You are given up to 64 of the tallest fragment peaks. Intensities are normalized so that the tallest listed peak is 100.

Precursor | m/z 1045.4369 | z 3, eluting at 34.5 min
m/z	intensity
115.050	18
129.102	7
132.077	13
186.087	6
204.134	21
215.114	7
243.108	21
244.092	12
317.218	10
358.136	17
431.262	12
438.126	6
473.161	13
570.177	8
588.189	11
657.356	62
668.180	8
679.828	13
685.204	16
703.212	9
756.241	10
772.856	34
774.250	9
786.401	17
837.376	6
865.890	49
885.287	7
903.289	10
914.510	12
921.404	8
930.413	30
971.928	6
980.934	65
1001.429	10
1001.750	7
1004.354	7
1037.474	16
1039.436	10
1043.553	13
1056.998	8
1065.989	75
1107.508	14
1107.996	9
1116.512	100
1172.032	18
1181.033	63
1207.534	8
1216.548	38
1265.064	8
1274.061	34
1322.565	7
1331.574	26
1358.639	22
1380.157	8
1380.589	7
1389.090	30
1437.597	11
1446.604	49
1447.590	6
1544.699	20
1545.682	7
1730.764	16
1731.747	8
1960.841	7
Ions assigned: 115.05 is b2, 129.10 is y1-H2O, 186.09 is internal GQ, 204.13 is y2, 215.11 is a3, 243.11 is b3, 244.09 is internal QD, 317.22 is y3, 358.14 is b4, 431.26 is y4, 473.16 is b5, 570.18 is b6-H2O, 588.19 is b6, 657.36 is y6, 679.83 is y12²⁺, 685.20 is b7-H2O, 703.21 is b7, 756.24 is b8-H2O, 772.86 is y14²⁺, 774.25 is b8, 786.40 is y7, 837.38 is y15²⁺, 865.89 is y16²⁺, 885.29 is b9-H2O, 903.29 is b9, 921.40 is y17-H2O²⁺, 930.41 is y17²⁺, 971.93 is y18-H2O²⁺, 980.93 is y18²⁺, 1004.35 is b10, 1037.47 is y19²⁺, 1039.44 is p-H2O³⁺, 1065.99 is y20²⁺, 1107.51 is y21-H2O²⁺, 1108.00 is y21-NH3²⁺, 1116.51 is y21²⁺, 1172.03 is y22-H2O²⁺, 1181.03 is y22²⁺, 1207.53 is y23-H2O²⁺, 1216.55 is y23²⁺, 1265.06 is y24-H2O²⁺, 1274.06 is y24²⁺, 1322.57 is y25-H2O²⁺, 1331.57 is y25²⁺, 1358.64 is y12, 1380.59 is y26-NH3²⁺, 1389.09 is y26²⁺, 1437.60 is y27-H2O²⁺, 1446.60 is y27²⁺, 1544.70 is y14, 1730.76 is y16, 1960.84 is y18
Call: GGQDDDDAETGLTEGEGEGEEEKEPENLGK
How sure: very high, 99%
Modifications: none
Theoretical neutral mass: 3133.2967 Da
Intensity explained: 91%
Cleavages seen: 21 of 29
Stretches of unproven order: G17-E18, G19-K23, P25-E26, G29-K30

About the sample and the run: The study's record names Homo sapiens and Mus musculus. Sample details: strain: C57BL/6; material: cerebellum; genotype: Sacs knockout; extract: whole tissue lysate (8 M urea); method: Orbitrap Exploris 480. Digestion of the proteins employed trypsin. The technique used to fragment the peptides was HCD.